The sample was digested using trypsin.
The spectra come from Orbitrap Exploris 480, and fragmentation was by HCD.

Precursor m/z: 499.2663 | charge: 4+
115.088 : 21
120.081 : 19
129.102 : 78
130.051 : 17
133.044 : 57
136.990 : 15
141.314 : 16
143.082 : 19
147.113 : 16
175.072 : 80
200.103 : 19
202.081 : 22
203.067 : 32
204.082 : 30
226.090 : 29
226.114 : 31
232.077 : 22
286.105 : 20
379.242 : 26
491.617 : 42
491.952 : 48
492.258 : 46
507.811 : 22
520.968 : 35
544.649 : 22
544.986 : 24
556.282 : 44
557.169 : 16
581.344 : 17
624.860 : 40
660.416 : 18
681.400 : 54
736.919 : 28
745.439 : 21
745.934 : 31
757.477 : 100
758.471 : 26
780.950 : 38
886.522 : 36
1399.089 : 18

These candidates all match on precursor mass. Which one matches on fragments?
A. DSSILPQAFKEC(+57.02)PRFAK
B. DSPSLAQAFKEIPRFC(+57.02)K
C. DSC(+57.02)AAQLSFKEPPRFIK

C, i.e. DSC(+57.02)AAQLSFKEPPRFIK. Matched b and y ions per candidate: 2 for A, 2 for B and 14 for C.

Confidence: very likely, 90%
Ions assigned: 147.113 (y1) | 660.416 (y5) | 757.477 (y6) | 379.242 (y6^2+) | 886.522 (y7) | 507.811 (y8^2+) | 581.344 (y9^2+) | 624.860 (y10^2+) | 681.400 (y11^2+) | 745.439 (y12^2+) | 780.950 (y13^2+) | 520.968 (y13^3+) | 544.649 (y14^3+) | 203.067 (b2) | 129.102 (y1-H2O) | 736.919 (y12-NH3^2+) | 175.072 (a2) | 115.088 (int(AA-CO)) | 143.082 (int(AA)) | 200.103 (int(AQ)) | 204.082 (int(C(+57.02)A-CO)) | 232.077 (int(C(+57.02)A)) | 120.081 (F immonium) | 133.044 (C(cam) immonium) | 544.986 (y14^3+ isotope) | 745.934 (y12^2+ isotope)